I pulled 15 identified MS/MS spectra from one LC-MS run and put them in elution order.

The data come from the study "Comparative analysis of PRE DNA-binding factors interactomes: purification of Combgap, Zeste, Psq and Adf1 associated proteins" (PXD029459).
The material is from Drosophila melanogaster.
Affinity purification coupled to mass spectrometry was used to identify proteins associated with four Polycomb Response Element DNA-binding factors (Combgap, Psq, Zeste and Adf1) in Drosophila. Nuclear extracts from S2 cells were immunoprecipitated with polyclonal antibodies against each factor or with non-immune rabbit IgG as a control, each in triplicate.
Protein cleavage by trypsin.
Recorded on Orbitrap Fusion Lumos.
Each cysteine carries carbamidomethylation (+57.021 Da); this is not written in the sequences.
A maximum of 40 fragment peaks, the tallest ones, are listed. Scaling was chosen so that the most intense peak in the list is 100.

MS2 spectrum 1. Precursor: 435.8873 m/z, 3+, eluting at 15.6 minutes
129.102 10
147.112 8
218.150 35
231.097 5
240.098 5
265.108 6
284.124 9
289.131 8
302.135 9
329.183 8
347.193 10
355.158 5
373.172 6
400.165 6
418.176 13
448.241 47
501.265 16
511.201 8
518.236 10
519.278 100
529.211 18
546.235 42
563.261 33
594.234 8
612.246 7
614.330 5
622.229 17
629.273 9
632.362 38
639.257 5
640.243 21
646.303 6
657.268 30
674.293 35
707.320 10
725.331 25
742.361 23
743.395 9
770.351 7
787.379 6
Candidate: CKEQQLATEAK (prob. 99%)
Fragment assignments:
mz,ion
519.278,y5
448.241,y4
546.235,b4
632.362,y6
218.150,y2
674.293,b5
657.268,b5-NH3
529.211,b4-NH3
501.265,y5-H2O
418.176,b3
129.102,y1-H2O
347.193,y3
518.236,a4
743.395,y7-NH3
284.124,internal ATE-H2O
302.135,internal ATE
329.183,y3-H2O
147.112,y1
289.131,b2
770.351,b6-NH3
265.108,b4-NH3²⁺
400.165,b3-H2O
373.172,internal ATEA
646.303,a5
787.379,b6
231.097,internal TE

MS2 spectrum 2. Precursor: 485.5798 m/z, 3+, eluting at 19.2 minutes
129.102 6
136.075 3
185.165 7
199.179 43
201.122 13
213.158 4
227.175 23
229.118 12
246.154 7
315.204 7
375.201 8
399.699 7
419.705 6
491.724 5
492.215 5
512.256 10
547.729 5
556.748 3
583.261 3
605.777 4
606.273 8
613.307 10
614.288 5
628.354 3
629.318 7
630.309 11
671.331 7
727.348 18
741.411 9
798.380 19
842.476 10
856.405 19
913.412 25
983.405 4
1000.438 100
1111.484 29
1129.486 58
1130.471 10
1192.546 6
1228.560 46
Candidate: ILVESDANTHEAR (prob. 99%)
Fragment assignments:
mz,ion
1000.438,y9
1129.486,y10
1228.560,y11
199.179,a2
1111.484,y10-H2O
913.412,y8
227.175,b2
798.380,y7
727.348,y6
201.122,internal VE-CO
229.118,internal VE
512.256,y4
613.307,y5
375.201,y3
606.273,y11-NH3²⁺
185.165,internal LV-CO
246.154,y2
399.699,y7²⁺
671.331,y12²⁺
1192.546,b11-NH3
491.724,y9-H2O²⁺
492.215,y9-NH3²⁺
213.158,internal LV
983.405,y9-NH3
605.777,y11-H2O²⁺

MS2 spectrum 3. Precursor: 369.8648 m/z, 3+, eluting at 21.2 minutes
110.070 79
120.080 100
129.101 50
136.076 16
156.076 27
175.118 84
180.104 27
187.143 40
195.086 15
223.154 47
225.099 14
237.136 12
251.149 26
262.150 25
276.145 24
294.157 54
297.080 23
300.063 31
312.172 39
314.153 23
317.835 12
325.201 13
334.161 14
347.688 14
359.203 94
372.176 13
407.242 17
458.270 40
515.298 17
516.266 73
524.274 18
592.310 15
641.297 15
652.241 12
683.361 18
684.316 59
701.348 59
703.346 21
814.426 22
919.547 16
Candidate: GVHIGQFGHR (prob. 90%)
Fragment assignments:
mz,ion
120.080,imm F
175.118,y1
110.070,imm H
516.266,y4
684.316,y6-NH3
701.348,y6
294.157,b3
129.101,a2
223.154,internal HI-CO
251.149,internal HI
276.145,b3-H2O
314.153,y5-NH3²⁺
814.426,y7
407.242,b4
195.086,internal GH
592.310,b6
237.136,internal VH
317.835,y8³⁺

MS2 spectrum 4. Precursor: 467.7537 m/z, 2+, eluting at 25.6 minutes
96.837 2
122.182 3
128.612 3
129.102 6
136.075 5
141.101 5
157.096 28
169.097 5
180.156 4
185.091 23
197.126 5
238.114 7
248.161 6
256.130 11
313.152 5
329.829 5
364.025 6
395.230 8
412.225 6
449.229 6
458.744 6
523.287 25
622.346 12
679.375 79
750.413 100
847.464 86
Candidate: SPAGVGAFTK (prob. 99%)
Fragment assignments:
mz,ion
750.413,y8
847.464,y9
679.375,y7
157.096,a2
523.287,y5
185.091,b2
622.346,y6
256.130,b3
395.230,y3
238.114,b3-H2O
248.161,y2
129.102,y1-H2O
458.744,precursor-H2O²⁺
412.225,b5
141.101,internal PA-CO
169.097,internal PA
313.152,b4

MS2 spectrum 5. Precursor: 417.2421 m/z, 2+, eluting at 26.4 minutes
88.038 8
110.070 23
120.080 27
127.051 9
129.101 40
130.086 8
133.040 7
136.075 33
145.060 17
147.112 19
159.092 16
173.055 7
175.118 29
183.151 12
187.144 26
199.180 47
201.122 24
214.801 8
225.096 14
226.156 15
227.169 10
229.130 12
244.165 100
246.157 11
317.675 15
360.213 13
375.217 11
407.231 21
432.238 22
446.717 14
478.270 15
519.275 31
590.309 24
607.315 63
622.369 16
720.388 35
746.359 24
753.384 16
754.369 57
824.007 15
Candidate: LLEAYPK (prob. 99%)
Fragment assignments:
mz,ion
244.165,y2
607.315,y5
199.180,a2
129.101,y1-H2O
720.388,y6
136.075,imm Y
590.309,b5
407.231,y3
147.112,y1
478.270,y4
226.156,y2-H2O
130.086,y1-NH3

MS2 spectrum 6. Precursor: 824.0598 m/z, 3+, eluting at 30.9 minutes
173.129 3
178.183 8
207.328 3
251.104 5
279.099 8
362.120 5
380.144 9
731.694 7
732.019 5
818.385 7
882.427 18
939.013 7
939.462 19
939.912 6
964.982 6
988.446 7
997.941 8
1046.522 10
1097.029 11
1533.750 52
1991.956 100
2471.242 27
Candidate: YDTVDITEPGKESEKELM[+15.9949]QNK (prob. 90%)
Fragment assignments:
mz,ion
1991.956,y17
1533.750,y13
882.427,y15²⁺
380.144,b3
279.099,b2
818.385,precursor-NH3³⁺
251.104,a2

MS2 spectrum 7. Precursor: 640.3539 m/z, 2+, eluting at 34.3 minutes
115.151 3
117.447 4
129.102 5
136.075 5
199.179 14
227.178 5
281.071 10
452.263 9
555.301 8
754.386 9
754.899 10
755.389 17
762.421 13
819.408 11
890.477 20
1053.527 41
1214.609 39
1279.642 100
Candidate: IIYGASTLTNAR (prob. 90%)
Fragment assignments:
mz,ion
1053.527,y10
890.477,y9
199.179,a2
762.421,y7
227.178,b2
136.075,imm Y

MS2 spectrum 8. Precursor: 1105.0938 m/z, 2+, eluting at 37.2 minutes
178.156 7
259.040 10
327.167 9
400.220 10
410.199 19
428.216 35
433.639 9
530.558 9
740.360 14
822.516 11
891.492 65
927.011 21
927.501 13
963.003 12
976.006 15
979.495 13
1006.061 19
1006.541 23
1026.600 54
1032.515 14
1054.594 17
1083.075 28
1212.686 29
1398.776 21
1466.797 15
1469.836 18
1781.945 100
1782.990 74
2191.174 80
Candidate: TPSAAPSGAASVSVPADRVEVLK (prob. 90%)
Fragment assignments:
mz,ion
1781.945,y18
891.492,y18²⁺
1026.600,y9
428.216,b5
1212.686,y11
927.011,y19²⁺
1398.776,y13
410.199,b5-H2O
1006.061,y21²⁺
1469.836,y14
740.360,b9
979.495,b12-H2O
400.220,a5
327.167,internal PSAA

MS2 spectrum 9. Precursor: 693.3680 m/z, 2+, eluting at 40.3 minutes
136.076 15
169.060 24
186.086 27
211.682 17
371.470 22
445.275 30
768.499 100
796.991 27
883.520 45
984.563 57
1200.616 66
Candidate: GQDTTDPIIQIGK (prob. 90%)
Fragment assignments:
mz,ion
768.499,y7
984.563,y9
883.520,y8
445.275,y4
186.086,b2
169.060,b2-NH3

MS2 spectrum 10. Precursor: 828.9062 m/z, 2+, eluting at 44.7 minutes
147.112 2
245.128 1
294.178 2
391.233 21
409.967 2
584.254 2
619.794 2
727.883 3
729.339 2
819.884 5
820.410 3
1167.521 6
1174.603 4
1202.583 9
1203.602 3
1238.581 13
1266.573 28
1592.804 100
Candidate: SDRLEQFSGM[+15.9949]VPFK (prob. 90%)
Fragment assignments:
mz,ion
1266.573,b11
391.233,y3
1238.581,a11
1202.583,b11-CH4SO
1167.521,b10
727.883,y12²⁺
584.254,b10²⁺
147.112,y1
294.178,y2
729.339,b6

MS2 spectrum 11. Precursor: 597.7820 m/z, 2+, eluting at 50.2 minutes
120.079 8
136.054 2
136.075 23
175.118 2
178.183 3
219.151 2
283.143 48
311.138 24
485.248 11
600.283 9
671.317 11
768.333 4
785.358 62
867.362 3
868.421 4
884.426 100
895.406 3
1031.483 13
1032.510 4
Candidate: YFVNADFYR (prob. 99%)
Fragment assignments:
mz,ion
884.426,y7
785.358,y6
283.143,a2
311.138,b2
136.075,imm Y
1031.483,y8
485.248,y3
671.317,y5
600.283,y4
120.079,imm F
768.333,y6-NH3
175.118,y1

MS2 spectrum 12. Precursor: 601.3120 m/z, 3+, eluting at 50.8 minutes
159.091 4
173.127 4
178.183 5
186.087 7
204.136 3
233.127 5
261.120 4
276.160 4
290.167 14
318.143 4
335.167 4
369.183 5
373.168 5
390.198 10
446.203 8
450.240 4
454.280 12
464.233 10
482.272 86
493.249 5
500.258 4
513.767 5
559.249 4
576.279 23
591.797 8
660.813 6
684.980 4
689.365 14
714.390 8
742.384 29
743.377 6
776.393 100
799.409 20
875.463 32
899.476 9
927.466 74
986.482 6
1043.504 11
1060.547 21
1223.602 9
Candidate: RDPLPYGQVSLWNEK (prob. 99%)
Fragment assignments:
mz,ion
776.393,y6
482.272,b4
927.466,b8
875.463,y7
742.384,b6
576.279,y4
1060.547,y9
799.409,b7
290.167,b5²⁺
689.365,y5
454.280,a4
1043.504,y9-NH3
390.198,y3
464.233,b8²⁺
899.476,a8
1223.602,y10
446.203,internal PYGQ
714.390,a6
186.087,internal GQ
986.482,y8-NH3
233.127,b4-NH3²⁺
513.767,b9²⁺
373.168,y3-NH3
369.183,b3
318.143,internal PYG
559.249,y4-NH3
276.160,y2
159.091,imm W

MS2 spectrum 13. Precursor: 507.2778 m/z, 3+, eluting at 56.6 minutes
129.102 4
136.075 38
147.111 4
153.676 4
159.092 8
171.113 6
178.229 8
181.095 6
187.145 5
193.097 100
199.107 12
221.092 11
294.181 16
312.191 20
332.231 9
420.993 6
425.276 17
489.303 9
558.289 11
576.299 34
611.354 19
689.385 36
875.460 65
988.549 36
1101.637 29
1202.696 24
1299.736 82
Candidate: GYPTLLWIEDGKK (prob. 99%)
Fragment assignments:
mz,ion
193.097,a2
1299.736,y11
875.460,y7
136.075,imm Y
988.549,y8
689.385,y6
576.299,y5
1101.637,y9
1202.696,y10
312.191,internal PTL
611.354,internal PTLLW
425.276,internal PTLL
294.181,internal PTL-H2O
199.107,internal PT
558.289,y5-H2O
221.092,b2
332.231,y3
159.092,imm W
171.113,internal PT-CO
147.111,y1
129.102,y1-H2O

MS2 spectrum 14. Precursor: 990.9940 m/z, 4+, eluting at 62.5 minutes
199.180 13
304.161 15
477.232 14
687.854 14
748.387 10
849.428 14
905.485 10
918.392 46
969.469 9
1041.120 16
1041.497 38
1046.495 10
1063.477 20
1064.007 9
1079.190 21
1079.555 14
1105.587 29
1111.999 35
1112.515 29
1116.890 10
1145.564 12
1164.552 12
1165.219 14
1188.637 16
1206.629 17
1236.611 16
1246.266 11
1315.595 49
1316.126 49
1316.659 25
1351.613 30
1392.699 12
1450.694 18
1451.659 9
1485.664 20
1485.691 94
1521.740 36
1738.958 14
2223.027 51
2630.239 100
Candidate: IINEGSLLTDFKPPVNPPAEIDDPNDLKPESWDER (prob. 90%)
Fragment assignments:
mz,ion
2630.239,y23
1485.691,y12
2223.027,y19
918.392,y7
1111.999,y19²⁺
1063.477,y18²⁺
304.161,y2
477.232,internal LTDF
1738.958,b16
199.180,a2
1392.699,b26-H2O²⁺
1164.552,y31³⁺
1145.564,y30³⁺
1046.495,y8

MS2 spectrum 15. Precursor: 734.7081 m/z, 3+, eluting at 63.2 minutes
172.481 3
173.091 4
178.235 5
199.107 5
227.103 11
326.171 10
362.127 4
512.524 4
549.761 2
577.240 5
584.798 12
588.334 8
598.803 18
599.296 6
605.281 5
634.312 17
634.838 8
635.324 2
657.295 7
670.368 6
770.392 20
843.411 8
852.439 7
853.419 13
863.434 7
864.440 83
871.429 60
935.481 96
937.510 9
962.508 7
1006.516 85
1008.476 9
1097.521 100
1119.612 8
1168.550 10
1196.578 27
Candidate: FSDLGHLTPEVAAEFNDVIK (prob. 90%)
Fragment assignments:
mz,ion
1097.521,b10
935.481,y8
1006.516,y9
864.440,y7
871.429,b8
1196.578,b11
770.392,b7
598.803,b11²⁺
634.312,b12²⁺
853.419,b8-H2O
227.103,internal PE
326.171,internal PEV
588.334,y5
657.295,b6
199.107,internal TP